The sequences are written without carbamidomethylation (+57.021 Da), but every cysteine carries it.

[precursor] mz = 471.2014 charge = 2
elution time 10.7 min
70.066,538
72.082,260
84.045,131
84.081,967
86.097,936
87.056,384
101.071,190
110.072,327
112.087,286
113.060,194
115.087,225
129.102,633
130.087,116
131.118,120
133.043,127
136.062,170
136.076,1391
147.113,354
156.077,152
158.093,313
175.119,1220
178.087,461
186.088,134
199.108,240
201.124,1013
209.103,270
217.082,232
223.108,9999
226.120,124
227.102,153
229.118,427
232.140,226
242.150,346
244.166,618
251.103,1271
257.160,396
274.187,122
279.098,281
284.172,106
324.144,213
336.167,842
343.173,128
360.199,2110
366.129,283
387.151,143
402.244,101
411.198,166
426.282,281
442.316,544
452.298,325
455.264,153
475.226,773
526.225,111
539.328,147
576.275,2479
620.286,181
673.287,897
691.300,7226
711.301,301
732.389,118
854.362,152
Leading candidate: SYDTDQGR (99%)
Precursor error: -0.4 ppm
Bonds covered: 7 of 7
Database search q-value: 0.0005
Marked peaks:
175.12 → y1 +R
232.14 → y2 +G
360.20 → y3 +Q
475.23 → y4 +D
576.28 → y5 +T
691.30 → y6 +D
854.36 → y7 +Y
251.10 → b2 +SY
366.13 → b3 +D
158.09 → y1-NH3
343.17 → y3-NH3
673.29 → y6-H2O
223.11 → a2
186.09 → internal-QG
217.08 → internal-DT
279.10 → internal-YD
84.05 → Q-NH3 immonium
101.07 → Q immonium
112.09 → R-NH3 immonium
136.08 → Y immonium

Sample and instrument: The protein sample was treated with trypsin for digestion. Recorded on Q Exactive Plus.